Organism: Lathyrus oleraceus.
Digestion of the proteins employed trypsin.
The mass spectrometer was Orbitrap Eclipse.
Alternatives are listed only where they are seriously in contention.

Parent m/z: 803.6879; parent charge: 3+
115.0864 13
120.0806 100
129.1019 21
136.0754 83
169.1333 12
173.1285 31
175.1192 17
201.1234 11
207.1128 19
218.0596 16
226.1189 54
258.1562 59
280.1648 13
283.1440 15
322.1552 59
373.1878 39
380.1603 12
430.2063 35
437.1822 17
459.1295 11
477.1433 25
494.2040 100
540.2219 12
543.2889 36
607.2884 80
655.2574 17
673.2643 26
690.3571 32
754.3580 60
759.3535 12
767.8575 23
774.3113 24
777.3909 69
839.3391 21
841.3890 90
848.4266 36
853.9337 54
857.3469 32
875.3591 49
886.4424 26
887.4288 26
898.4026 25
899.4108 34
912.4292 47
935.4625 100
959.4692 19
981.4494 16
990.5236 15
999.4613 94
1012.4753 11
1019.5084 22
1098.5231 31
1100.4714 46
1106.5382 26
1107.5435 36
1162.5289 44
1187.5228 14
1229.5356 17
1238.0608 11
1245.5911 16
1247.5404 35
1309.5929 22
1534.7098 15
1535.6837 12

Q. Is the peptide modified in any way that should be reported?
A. Yes. The peptide carries the following: carbamidomethylation on C2 and oxidation on M21.

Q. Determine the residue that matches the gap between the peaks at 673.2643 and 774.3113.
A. Observed 101.0470, residue mass 101.0477, matched to threonine (T).

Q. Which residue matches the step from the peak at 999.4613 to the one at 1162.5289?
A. The peaks are 163.0676 apart, matching tyrosine (Y) with residue mass 163.0633.

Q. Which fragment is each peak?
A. y1+ +R 175.1192 | y2+ +M(ox) 322.1552 | y3+ +D 437.1822 | y4+ +G 494.2040 | y5+ +L 607.2884 | y6+ +F 754.3580 | y7+ +S 841.3890 | y8+ +A 912.4292 | y9+ +S 999.4613 | y10+ +Y 1162.5289 | y11+ +F 1309.5929 | y13+ +PQ 1534.7098 | y13++ 767.8575 | b2+ +GC(cam) 218.0596 | b5+ +GDS 477.1433 | b7+ +PV 673.2643 | b8+ +T 774.3113 | b9+ +T 875.3591 | b11+ +PQ 1100.4714 | b12+ +F 1247.5404 | y2-CH4SO+ 258.1562 | y4-CH4SO+ 430.2063 | y5-CH4SO+ 543.2889 | y6-CH4SO+ 690.3571 | y7-CH4SO+ 777.3909 | y8-CH4SO+ 848.4266 | y9-CH4SO+ 935.4625 | y9-H2O+ 981.4494 | y10-CH4SO+ 1098.5231 | y11-CH4SO+ 1245.5911 | b5-H2O+ 459.1295 | b7-H2O+ 655.2574 | b9-H2O+ 857.3469 | b12-H2O+ 1229.5356 | int(VT-CO) 173.1285 | int(VT) 201.1234 | int(PQ) 226.1189 | int(PQF) 373.1878 | imm F 120.0806 | imm Y 136.0754

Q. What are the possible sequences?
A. GC(cam)GDSPVTTPQFYSASFLGDM(ox)R
Probability: 0.99